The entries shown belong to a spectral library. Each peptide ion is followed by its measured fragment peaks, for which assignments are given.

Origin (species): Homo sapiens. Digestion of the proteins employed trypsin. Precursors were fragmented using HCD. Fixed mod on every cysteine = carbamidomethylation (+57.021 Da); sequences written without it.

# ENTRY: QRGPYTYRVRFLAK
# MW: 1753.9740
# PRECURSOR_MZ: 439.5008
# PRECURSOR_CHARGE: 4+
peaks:
110.071(9)
120.081(7) = imm(F)
129.102(45) = y1-H2O
130.086(34) = y1-NH3
136.076(14) = imm(Y)
147.113(26) = y1
197.614(17)
201.125(10) = y2-NH3
206.127(13)
209.094(6)
218.151(9) = y2
268.140(9) = b2-NH3
279.146(7)
287.659(11)
325.165(13) = b3-NH3
342.189(22) = b3
424.495(6)
425.000(12)
426.575(9) = b10^3+
426.903(6)
428.493(18)
430.742(15)
430.990(17)
431.240(18)
431.498(6)
432.603(11)
434.998(27) = prec-H2O^4+
435.246(77) = prec-NH3^4+
435.496(53) = prec-NH3^4+ isotope
469.922(7)
475.594(7) = b11^3+
490.954(13) = y12^3+
491.290(14) = y12^3+ isotope
493.845(9)
503.950(21)
507.620(8)
512.963(6)
513.284(27) = b12^3+
518.318(12) = y8-NH3^2+
521.954(17)
522.302(8)
526.829(7) = y8^2+
527.631(61)
530.965(6)
531.285(15)
531.634(10)
536.962(77) = b13^3+
537.972(7)
542.638(38)
542.968(100)
543.296(70)
543.858(7)
568.349(7) = y9-H2O^2+
568.835(23) = y9-NH3^2+
574.319(23)
574.645(16)
574.992(14)
577.351(10) = y9^2+
579.989(37)
650.385(11)
650.878(6)
658.885(9) = y10^2+
704.887(10)
761.433(11)
Confidence: 99%

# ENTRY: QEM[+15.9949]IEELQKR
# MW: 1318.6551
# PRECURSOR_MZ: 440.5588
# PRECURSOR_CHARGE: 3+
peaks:
110.072(10)
120.081(7)
129.102(28)
130.050(7)
130.087(14)
147.113(18)
169.134(7)
175.119(40) = y1
195.077(19)
209.140(11)
212.103(8)
213.088(15)
215.139(10) = IE-CO internal
230.114(6) = a2
233.133(11)
237.135(18)
240.098(11) = b2-H2O
241.082(26) = b2-NH3
243.134(9) = IE internal
272.682(14) = y4^2+
277.085(7) = EM[+15.9949] internal
294.182(7)
303.178(18)
303.214(33) = y2
319.112(9)
324.120(9)
328.198(10) = y5-H2O^2+
337.205(11) = y5^2+
356.184(11)
370.107(16)
387.135(11) = b3-H2O
388.117(100) = b3-NH3
392.719(21) = y6-H2O^2+
401.725(21) = y6^2+
402.247(19)
409.166(23)
413.553(8)
414.249(10) = y3-NH3
431.273(59) = y3
434.556(13) = prec-H2O^3+
455.199(7)
458.267(20) = y7^2+
472.279(18)
473.207(9)
494.259(10)
499.787(11) = y8-CH4SO^2+
500.218(22) = b4-H2O
501.211(9)
531.291(7)
531.784(19) = y8^2+
544.357(37) = y4
565.262(11)
624.367(10)
629.259(22) = b5-H2O
642.381(9)
673.399(31) = y5
694.299(10)
695.297(11)
722.371(8)
734.330(22)
741.453(6)
758.303(15) = b6-H2O
802.446(18) = y6
858.458(7)
Confidence: 99%

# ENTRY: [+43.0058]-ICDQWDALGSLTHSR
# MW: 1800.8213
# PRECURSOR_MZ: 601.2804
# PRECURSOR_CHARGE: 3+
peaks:
185.055(6)
244.092(16) = DQ internal
262.150(13) = y2
274.121(11)
276.064(15) = CD internal
276.221(24)
284.154(5)
293.091(6)
302.113(5) = WD internal
317.126(9) = b2
324.119(5)
373.149(9) = WDA internal
374.159(12)
379.201(11) = y7^2+
383.164(9)
399.209(17) = y3
404.122(30) = CDQ internal
413.145(6)
417.214(5)
435.742(6) = y8^2+
451.230(5)
471.261(7) = y9^2+
484.183(7)
500.256(29) = y4
528.774(11) = y10^2+
545.196(5) = DQWD internal
549.584(5)
564.316(6)
590.201(6) = CDQW internal
613.340(13) = y5
613.804(6)
616.233(6)
621.814(18) = y11^2+
676.842(7) = y12-H2O^2+
677.332(22) = y12-NH3^2+
678.299(5)
679.340(6)
685.846(7) = y12^2+
692.918(5)
700.372(19) = y6
705.227(6)
736.430(11)
743.354(20) = y13^2+
747.317(5)
757.392(100) = y7
765.327(5)
776.266(6)
793.382(20)
800.953(15)
814.361(8) = b14^2+
814.861(11) = y14-NH3^2+
823.371(32) = y14^2+
857.496(12)
870.474(36) = y8
882.438(4)
892.446(16)
898.483(5)
941.511(35) = y9
1039.509(12) = y10-NH3
1056.547(48) = y10
1058.539(13)
1059.541(23)
1081.678(6)
1242.621(21) = y11
Confidence: 99%